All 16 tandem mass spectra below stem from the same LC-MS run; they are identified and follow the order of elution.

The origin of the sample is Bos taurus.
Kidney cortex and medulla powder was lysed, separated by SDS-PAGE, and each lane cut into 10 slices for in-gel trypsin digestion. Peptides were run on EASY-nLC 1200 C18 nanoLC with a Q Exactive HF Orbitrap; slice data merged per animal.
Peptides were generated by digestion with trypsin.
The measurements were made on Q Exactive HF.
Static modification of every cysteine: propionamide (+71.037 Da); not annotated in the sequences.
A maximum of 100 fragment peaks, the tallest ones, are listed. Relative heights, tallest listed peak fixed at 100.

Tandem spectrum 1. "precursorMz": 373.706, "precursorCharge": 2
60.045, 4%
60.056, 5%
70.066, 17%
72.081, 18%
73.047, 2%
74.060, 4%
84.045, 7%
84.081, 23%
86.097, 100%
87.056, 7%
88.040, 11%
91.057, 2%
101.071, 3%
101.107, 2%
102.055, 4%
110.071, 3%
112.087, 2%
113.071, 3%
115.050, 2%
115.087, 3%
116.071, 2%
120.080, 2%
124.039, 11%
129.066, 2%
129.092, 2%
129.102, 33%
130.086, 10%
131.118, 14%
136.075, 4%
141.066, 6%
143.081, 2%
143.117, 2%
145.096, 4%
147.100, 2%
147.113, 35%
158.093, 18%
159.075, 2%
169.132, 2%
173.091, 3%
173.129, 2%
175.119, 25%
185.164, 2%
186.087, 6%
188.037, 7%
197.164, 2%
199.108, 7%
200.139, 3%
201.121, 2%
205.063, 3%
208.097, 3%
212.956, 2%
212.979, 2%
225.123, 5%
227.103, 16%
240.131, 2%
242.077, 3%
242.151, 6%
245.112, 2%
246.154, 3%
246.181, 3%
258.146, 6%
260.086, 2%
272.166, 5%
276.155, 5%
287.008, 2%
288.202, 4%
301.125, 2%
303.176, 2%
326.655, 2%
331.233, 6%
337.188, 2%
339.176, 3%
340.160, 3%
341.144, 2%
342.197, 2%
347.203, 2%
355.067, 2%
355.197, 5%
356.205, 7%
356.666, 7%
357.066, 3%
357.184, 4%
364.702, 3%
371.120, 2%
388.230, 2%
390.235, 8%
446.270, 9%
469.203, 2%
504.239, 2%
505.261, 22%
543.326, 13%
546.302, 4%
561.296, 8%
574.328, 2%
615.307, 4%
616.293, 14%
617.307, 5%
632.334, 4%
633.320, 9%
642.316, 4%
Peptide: LQDGSVK (very likely, 95%)
Chemical formula: C31H55N9O12 | From protein: Protein-L-isoaspartate(D-aspartate) O-methyltransferase (PCMT1, P15246) | Species: Bos taurus | Residues the ladder does not order: G4-S5
Peak identities: 60.045 immonium S, 72.081 immonium V, 84.045 immonium Q-NH3, 84.081 immonium K-NH3, 86.097 immonium L/I, 88.040 immonium D, 101.071 immonium Q, 101.107 immonium K, 129.102 y1-H2O, 130.086 y1-NH3, 147.113 y1, 225.123 b2-NH3, 242.077 internal DGS-H2O, 242.151 b2, 246.181 y2, 260.086 internal DGS, 364.702 parent-H2O 2+, 390.235 y4, 505.261 y5, 615.307 y6-H2O, 616.293 y6-NH3, 633.320 y6

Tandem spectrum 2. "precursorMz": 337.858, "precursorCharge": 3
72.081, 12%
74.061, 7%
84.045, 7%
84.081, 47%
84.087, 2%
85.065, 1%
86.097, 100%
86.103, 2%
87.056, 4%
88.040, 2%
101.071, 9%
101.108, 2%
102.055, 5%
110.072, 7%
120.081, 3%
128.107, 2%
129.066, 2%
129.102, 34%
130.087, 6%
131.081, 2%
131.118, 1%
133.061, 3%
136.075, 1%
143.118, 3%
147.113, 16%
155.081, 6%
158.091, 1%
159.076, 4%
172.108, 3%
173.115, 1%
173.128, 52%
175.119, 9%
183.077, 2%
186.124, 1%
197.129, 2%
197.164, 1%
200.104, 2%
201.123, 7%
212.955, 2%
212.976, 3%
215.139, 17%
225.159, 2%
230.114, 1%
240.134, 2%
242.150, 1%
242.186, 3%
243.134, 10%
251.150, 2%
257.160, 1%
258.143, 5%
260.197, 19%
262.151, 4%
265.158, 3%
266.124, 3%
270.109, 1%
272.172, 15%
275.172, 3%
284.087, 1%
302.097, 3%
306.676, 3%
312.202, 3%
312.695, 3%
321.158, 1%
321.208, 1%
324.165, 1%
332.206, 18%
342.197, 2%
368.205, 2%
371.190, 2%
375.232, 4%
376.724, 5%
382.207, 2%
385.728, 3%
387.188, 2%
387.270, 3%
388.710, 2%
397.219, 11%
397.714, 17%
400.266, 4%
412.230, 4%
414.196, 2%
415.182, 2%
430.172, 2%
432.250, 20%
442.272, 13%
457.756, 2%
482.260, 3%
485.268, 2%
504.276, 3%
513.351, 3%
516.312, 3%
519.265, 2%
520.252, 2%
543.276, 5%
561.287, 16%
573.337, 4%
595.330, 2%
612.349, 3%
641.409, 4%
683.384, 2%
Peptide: SIQASLHQK (near certain, 99%)
Chemical formula: C43H74N14O14 | From protein: Early endosome antigen 1 (EEA1, A0AAA9T7M1) | Species: Bos taurus | Residues the ladder does not order: S1-I2, S5-L6
Peak identities: 74.061 y1 2+, 84.045 immonium Q-NH3, 84.081 immonium K-NH3, 86.097 immonium L/I, 101.071 immonium Q, 101.108 immonium K, 110.072 immonium H, 129.102 y1-H2O, 130.087 y1-NH3, 147.113 y1, 173.128 a2, 201.123 b2, 257.160 y2-H2O, 258.143 y2-NH3, 275.172 y2, 306.676 y5 2+, 342.197 y6 2+, 382.207 b4-H2O, 397.219 y7-H2O 2+, 397.714 y7-NH3 2+, 412.230 y3, 612.349 y5, 683.384 y6

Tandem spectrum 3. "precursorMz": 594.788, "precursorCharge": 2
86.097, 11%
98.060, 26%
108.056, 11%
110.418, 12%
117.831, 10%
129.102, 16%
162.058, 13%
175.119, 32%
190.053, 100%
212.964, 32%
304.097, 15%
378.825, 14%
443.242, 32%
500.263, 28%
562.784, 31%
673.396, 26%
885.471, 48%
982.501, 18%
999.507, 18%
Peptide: [Acetyl]-M[Oxidation]NPDLQKER (near certain, 99%)
Chemical formula: C48H81N15O18S | From protein: Peroxisomal acyl-coenzyme A oxidase 1 (ACOX1, Q3SZP5) | Species: Bos taurus | Residues the ladder does not order: P3-D4, L5-E8
Peak identities: 86.097 immonium L/I, 162.058 a1, 175.119 y1, 190.053 b1, 304.097 b2, 443.242 y7 2+, 500.263 y8 2+, 562.784 parent-CH4SO 2+, 673.396 y5, 885.471 y7, 982.501 y8-NH3, 999.507 y8

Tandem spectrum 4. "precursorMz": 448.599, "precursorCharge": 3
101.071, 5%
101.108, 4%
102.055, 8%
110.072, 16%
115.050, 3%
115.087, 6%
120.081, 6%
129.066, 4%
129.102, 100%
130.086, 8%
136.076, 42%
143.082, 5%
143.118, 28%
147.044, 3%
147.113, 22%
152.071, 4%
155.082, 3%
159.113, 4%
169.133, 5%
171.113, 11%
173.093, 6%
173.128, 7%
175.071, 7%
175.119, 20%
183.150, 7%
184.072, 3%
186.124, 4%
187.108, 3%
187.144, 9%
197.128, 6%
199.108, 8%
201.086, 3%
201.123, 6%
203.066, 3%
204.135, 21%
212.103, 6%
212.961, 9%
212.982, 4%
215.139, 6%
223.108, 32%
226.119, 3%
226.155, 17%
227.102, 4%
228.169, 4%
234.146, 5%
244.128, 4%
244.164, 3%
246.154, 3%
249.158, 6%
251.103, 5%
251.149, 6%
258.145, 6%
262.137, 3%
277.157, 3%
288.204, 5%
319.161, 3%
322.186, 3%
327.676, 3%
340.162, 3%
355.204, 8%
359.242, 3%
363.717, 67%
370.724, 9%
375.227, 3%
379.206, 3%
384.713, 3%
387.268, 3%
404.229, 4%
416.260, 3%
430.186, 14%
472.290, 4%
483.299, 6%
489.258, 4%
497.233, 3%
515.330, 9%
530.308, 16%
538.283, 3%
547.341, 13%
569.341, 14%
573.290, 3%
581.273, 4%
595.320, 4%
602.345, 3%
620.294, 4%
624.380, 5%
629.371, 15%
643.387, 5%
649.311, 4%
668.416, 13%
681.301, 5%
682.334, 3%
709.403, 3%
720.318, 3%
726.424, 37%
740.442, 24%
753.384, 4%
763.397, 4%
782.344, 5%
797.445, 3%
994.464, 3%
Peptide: SYKPKPIGNLAR (near certain, 99%)
Chemical formula: C61H102N18O16 | From protein: C-1-tetrahydrofolate synthase, cytoplasmic (MTHFD1, A4FUD0) | Species: Bos taurus | Residues the ladder does not order: S1-Y2, P4-K5, G8-N9
Peak identities: 101.108 immonium K, 136.076 immonium Y, 175.119 y1, 223.108 a2, 246.154 y2, 251.103 b2, 359.242 y3, 370.724 y7 2+, 483.299 y9 2+, 530.308 y5, 547.341 y10 2+, 643.387 y6, 740.442 y7, 797.445 b7-NH3

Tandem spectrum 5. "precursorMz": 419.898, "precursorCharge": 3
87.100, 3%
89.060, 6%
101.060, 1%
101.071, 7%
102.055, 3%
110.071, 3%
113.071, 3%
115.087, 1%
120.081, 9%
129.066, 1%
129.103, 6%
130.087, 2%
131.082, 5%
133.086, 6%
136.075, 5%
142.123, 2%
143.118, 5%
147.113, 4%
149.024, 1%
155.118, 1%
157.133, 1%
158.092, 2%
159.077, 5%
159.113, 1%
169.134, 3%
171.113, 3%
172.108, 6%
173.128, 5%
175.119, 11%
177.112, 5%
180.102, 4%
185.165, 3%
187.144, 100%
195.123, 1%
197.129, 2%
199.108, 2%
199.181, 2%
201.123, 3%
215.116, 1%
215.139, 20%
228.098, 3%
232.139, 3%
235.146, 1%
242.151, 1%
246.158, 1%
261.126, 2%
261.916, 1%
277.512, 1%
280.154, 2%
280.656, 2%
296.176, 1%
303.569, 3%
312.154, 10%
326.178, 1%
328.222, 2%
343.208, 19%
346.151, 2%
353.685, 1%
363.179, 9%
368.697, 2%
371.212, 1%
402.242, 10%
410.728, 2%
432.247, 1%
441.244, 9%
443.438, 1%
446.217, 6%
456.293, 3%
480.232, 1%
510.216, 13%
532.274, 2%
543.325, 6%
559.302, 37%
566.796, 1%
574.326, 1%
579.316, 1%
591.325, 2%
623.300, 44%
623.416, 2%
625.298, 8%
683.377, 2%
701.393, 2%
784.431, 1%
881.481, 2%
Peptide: ASSLPTGTSLPAR (near certain, 99%)
Chemical formula: C53H92N16O19 | From protein: SLC3A2 protein (SLC3A2, Q08DL0) | Species: Bos taurus | Residues the ladder does not order: A1-S2, S3-T6, G7-T8
Peak identities: 131.082 a2, 158.092 y1-NH3, 159.077 b2, 172.108 y3 2+, 175.119 y1, 228.098 b3-H2O, 246.158 y2, 326.178 y3-NH3, 343.208 y3, 441.244 y9-H2O 2+, 456.293 y4, 543.325 y5, 683.377 y7-H2O, 701.393 y7, 784.431 y8-H2O, 881.481 y9-H2O

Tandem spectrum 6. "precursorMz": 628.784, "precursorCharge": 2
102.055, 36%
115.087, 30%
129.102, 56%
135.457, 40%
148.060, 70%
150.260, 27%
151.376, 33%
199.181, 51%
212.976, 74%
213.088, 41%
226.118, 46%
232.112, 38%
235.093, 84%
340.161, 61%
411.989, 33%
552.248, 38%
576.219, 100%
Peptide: IIDPQNPDESE (very likely, 90%)
Chemical formula: C52H81N13O23 | From protein: Crk-like protein (CRKL, A0AAA9RVE1) | Species: Bos taurus | Residues the ladder does not order: I1-N6, P7-E9
Peak identities: 102.055 immonium E, 148.060 y1, 199.181 a2, 235.093 y2, 340.161 internal PQN, 576.219 y5

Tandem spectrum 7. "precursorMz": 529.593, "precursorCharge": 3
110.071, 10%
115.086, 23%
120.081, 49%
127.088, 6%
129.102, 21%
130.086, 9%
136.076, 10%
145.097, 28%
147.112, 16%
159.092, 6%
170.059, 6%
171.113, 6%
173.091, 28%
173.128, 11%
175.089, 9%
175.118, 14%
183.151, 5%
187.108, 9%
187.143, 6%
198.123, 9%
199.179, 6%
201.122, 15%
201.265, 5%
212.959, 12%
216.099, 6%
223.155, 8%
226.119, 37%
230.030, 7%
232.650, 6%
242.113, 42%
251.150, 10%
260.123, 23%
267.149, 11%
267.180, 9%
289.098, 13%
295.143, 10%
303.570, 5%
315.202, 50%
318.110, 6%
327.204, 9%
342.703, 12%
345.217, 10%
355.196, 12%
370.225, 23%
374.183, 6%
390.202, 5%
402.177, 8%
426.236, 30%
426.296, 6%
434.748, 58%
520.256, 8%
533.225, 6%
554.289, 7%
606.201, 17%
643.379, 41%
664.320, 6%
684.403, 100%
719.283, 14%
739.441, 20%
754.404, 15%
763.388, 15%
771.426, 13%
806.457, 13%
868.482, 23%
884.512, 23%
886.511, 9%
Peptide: MADCGGLPQISQPAK (near certain, 99%)
Chemical formula: C66H111N19O22S2 | From protein: Protein NDRG1 (NDRG1, Q3SYX0) | Species: Bos taurus | Residues the ladder does not order: M1-D3, C4-G6, I10-Q12, P13-A14
Peak identities: 129.102 y1-H2O, 130.086 y1-NH3, 147.112 y1, 175.089 a2, 201.122 y2-NH3, 289.098 internal CGG, 315.202 y3, 318.110 b3, 402.177 internal CGGL, 426.236 y4-NH3, 434.748 y8 2+, 554.289 internal PQISQ, 606.201 b6, 643.379 y6, 719.283 b7, 754.404 y7-NH3, 771.426 y7, 868.482 y8

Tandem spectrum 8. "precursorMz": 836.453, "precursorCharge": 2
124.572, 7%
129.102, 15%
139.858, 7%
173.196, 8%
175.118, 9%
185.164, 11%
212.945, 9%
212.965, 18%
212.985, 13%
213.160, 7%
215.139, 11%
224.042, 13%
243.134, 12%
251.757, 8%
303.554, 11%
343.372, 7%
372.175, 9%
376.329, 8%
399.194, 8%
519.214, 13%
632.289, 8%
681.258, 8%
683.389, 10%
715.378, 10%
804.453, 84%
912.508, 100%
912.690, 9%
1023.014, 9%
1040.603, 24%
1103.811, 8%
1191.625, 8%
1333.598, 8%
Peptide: LEEM[Oxidation]LKPLVEEGLR (very likely, 90%)
Chemical formula: C73H126N18O24S | From protein: Delta-aminolevulinic acid dehydratase (ALAD, Q58DK5) | Species: Bos taurus | Residues the ladder does not order: L1-E2, P7-L13
Peak identities: 175.118 y1, 185.164 internal LV-CO, 213.160 internal LV, 215.139 a2, 243.134 b2, 372.175 b3, 519.214 b4, 632.289 b5, 683.389 y12-CH4SO 2+, 715.378 y12 2+, 804.453 parent-CH4SO 2+, 912.508 y8, 1040.603 y9

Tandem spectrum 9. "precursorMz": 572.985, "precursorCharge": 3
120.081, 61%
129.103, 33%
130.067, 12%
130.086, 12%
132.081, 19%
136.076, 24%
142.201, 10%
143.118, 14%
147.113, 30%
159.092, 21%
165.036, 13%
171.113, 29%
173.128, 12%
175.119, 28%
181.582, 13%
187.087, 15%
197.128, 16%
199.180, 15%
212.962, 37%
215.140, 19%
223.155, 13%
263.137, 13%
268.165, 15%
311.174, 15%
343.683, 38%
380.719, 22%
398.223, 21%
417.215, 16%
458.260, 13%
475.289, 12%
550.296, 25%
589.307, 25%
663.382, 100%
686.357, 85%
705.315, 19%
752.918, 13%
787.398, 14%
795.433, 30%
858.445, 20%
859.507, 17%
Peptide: HLEGLLPVATPTAGGQR (near certain, 99%)
Chemical formula: C75H125N23O23 | From protein: Solute carrier family 38 member 3 (SLC38A3, A0AAA9SJW7) | Species: Bos taurus | Residues the ladder does not order: H1-L5, T12-A13, G14-Q16
Peak identities: 143.118 internal GL-CO, 171.113 internal GL, 175.119 y1, 197.128 internal PV, 223.155 a2, 268.165 internal PVA, 343.683 y7 2+, 380.719 b7 2+, 417.215 y4, 550.296 b5, 589.307 y6, 663.382 b6, 686.357 y7, 787.398 y8, 858.445 y9, 859.507 b8

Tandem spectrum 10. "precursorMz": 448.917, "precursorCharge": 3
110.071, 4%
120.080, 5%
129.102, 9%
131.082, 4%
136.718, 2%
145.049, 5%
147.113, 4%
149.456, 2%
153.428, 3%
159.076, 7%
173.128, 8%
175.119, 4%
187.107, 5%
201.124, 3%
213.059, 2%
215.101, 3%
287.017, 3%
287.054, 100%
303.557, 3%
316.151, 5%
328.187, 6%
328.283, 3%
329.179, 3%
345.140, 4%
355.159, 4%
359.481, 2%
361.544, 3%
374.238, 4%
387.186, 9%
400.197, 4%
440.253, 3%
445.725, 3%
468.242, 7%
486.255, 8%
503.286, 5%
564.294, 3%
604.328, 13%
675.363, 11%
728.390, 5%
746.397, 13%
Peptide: ASIDVIAATENIK (near certain, 99%)
Chemical formula: C58H101N15O21 | From protein: Integrin alpha-6 (ITGA6, E1BFQ6) | Species: Bos taurus | Residues the ladder does not order: A1-S2, I3-D4, N11-I12
Peak identities: 129.102 y1-H2O, 131.082 a2, 147.113 y1, 159.076 b2, 316.151 internal SID, 328.187 internal IDV, 329.179 y6-H2O 2+, 345.140 internal TEN, 374.238 y3, 387.186 b4, 468.242 b5-H2O, 486.255 b5, 503.286 y4, 604.328 y5, 675.363 y6, 728.390 y7-H2O, 746.397 y7

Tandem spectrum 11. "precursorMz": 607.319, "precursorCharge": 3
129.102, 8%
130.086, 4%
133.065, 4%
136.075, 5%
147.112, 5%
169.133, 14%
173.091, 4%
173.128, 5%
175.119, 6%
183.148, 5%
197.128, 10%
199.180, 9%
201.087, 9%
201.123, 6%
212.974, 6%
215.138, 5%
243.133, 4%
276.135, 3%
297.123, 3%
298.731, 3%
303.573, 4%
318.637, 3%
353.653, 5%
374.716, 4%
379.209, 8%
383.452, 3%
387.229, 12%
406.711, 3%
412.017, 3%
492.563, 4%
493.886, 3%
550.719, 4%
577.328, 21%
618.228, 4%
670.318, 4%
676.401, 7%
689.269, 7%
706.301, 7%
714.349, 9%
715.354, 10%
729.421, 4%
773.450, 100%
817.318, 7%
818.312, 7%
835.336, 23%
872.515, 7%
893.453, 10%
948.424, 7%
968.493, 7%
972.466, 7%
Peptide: QGCFQAEIVPVTTTVR (very likely, 90%)
Chemical formula: C79H130N22O25S | From protein: Acetyl-CoA acyltransferase 1 (ACAA1, Q3ZC41) | Species: Bos taurus | Residues the ladder does not order: Q1-A6, T12-V15
Peak identities: 169.133 internal VP-CO, 173.091 internal AE-CO, 173.128 internal VT-CO, 175.119 y1, 197.128 internal VP, 201.087 internal AE, 201.123 internal VT, 215.138 internal EI-CO, 243.133 internal EI, 276.135 internal FQ, 387.229 y7 2+, 577.328 y5, 618.228 b5-NH3, 676.401 y6, 689.269 b6-NH3, 706.301 b6, 773.450 y7, 818.312 b7-NH3, 835.336 b7, 872.515 y8, 948.424 b8

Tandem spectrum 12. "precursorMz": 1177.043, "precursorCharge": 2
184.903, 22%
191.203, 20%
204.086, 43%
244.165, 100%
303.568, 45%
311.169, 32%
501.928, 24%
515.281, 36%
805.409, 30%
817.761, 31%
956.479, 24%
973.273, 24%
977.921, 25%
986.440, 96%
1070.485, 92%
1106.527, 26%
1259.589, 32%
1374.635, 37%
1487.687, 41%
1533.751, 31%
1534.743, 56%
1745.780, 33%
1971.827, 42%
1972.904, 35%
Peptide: AAAPAPEEELDECEQALAAEPK (very likely, 90%)
Chemical formula: C99H157N25O39S | Residues the ladder does not order: P6-E7, L10-D11, E12-L17, A18-E20, P21-K22
Peak identities: 244.165 y2, 311.169 b4, 515.281 y5, 977.921 y17-NH3 2+, 986.440 y17 2+, 1070.485 y19 2+, 1259.589 y11, 1487.687 y13, 1745.780 y15

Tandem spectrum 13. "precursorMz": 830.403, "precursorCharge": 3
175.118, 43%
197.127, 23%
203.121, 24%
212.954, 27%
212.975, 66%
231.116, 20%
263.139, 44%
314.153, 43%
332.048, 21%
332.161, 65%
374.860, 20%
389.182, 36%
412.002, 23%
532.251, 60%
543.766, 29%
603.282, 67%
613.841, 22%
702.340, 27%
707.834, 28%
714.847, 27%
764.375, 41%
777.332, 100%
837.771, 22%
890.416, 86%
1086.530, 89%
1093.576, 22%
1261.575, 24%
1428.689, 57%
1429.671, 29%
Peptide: VMTIPYQPMPASSPVICAGGQDR (very likely, 90%)
Chemical formula: C107H173N29O33S3 | From protein: Poly(rC)-binding protein 1 (PCBP1, Q5E9A3) | Species: Bos taurus | Residues the ladder does not order: V1-M2, I4-M9, P10-S13, P14-V15, G19-D22
Peak identities: 175.118 y1, 197.127 internal PV, 203.121 a2, 231.116 b2, 314.153 b3-H2O, 332.161 b3, 389.182 internal PYQ, 532.251 y5, 543.766 y10 2+, 603.282 y6, 714.847 y14 2+, 777.332 y7, 890.416 y8, 1086.530 y10, 1428.689 y14

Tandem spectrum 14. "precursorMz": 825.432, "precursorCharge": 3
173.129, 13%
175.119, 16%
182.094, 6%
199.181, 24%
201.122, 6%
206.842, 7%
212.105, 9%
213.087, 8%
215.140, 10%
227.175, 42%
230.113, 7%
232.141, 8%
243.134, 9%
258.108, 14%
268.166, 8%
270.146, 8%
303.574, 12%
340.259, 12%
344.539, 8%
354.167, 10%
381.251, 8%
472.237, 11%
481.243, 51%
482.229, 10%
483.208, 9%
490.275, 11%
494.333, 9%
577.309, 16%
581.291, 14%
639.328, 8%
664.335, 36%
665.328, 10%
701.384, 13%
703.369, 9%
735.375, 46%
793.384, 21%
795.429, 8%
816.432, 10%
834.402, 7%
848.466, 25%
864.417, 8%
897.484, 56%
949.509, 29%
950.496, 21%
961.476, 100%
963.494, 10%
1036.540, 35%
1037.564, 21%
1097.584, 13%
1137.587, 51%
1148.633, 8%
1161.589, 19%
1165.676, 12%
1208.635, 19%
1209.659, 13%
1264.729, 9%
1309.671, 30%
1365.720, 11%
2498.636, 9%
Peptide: QEIEVTLGKDTVSLPATEM[Oxidation]ALGR (very likely, 90%)
Chemical formula: C105H180N28O38S | From protein: Microtubule-associated protein 4 (MAP4, P36225) | Species: Bos taurus | Residues the ladder does not order: Q1-E2, I3-V12, S13-L14, T17-L21
Peak identities: 175.119 y1, 230.113 a2, 232.141 y2, 258.108 b2, 270.146 internal PAT, 354.167 b3-NH3, 472.237 y9-H2O 2+, 481.243 y9 2+, 482.229 b4-H2O, 483.208 b4-NH3, 581.291 y11 2+, 793.384 y7, 795.429 b7-H2O, 864.417 y8, 897.484 y9-CH4SO, 961.476 y9, 1161.589 y11

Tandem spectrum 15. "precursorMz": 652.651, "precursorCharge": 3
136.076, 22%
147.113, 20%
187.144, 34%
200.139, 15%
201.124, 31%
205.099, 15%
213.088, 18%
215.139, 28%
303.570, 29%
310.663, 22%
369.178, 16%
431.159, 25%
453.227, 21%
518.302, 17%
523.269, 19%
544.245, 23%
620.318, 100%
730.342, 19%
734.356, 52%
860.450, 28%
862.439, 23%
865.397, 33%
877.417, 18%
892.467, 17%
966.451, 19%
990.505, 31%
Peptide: VSPDM[Oxidation]AIFITMNPGYAGR (very likely, 90%)
Chemical formula: C86H134N22O26S2 | From protein: Cytoplasmic dynein 1 heavy chain 1 (DYNC1H1, E1BDX8) | Species: Bos taurus | Residues the ladder does not order: V1-I7, G14-R18
Peak identities: 136.076 immonium Y, 187.144 internal IT-CO, 213.088 internal PD, 215.139 internal IT, 310.663 y6 2+, 431.159 internal PDM[Oxidation]A, 523.269 y5, 544.245 internal PDM[Oxidation]AI, 620.318 y6, 730.342 b7, 734.356 y7, 865.397 y8, 877.417 b8, 966.451 y9, 990.505 b9

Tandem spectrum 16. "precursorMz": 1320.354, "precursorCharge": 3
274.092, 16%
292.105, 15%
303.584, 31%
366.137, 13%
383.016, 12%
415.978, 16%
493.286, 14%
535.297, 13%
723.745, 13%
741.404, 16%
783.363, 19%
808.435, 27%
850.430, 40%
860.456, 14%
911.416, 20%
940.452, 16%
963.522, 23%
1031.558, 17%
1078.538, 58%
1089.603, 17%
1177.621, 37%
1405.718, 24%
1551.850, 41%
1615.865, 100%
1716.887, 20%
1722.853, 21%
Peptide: YIQSQYGASVSAKPELPLFYTPIDLVDISVEM[Oxidation]AGLK (very likely, 90%)
Chemical formula: C182H284N40O56S | From protein: Dihydropyrimidine dehydrogenase [NADP(+)] (DPYD, F1N549) | Species: Bos taurus | Residues the ladder does not order: Y1-Y6, G7-A8, S9-L16, P17-Y20, P22-I23, D24-L25, S29-E31, M32-K36
Peak identities: 535.297 y5, 783.363 b6, 808.435 y15 2+, 850.430 y8, 911.416 b8, 963.522 y9, 1078.538 y10, 1177.621 y11, 1405.718 y13, 1551.850 y29-NH3 2+, 1615.865 y15, 1716.887 y16, 1722.853 b16